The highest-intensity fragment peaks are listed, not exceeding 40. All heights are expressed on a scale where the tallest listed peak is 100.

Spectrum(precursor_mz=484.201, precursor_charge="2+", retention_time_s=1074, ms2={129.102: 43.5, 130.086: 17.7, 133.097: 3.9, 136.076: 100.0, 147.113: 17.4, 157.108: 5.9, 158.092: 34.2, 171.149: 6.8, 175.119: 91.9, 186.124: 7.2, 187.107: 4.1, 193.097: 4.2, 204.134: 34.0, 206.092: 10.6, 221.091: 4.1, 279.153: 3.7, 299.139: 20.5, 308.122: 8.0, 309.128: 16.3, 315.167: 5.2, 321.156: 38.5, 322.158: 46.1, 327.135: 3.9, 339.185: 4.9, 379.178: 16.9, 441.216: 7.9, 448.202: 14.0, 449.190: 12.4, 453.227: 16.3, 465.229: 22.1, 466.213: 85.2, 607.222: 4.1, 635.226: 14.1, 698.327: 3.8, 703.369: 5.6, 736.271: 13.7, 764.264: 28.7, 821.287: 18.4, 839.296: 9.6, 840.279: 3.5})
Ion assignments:
y(1)-H2O: 129.10
y(1)-NH3: 130.09
immonium Y: 136.08
y(1): 147.11
y(2)-H2O: 186.12
y(2)-NH3: 187.11
y(2): 204.13
y(3)-H2O: 315.17
b(5): 635.23
a(6): 736.27
b(6): 764.26
b(7): 821.29
Hits:
* C[Pyro-carbamidomethyl]DRGYEGK - 35%
* none of these - 65%

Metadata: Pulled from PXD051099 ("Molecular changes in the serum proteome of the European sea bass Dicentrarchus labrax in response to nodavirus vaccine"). Sample: Dicentrarchus labrax. Sample details: material: blood serum. Peptides were produced with trypsin as the protease. MS instrument: Orbitrap Exploris 480.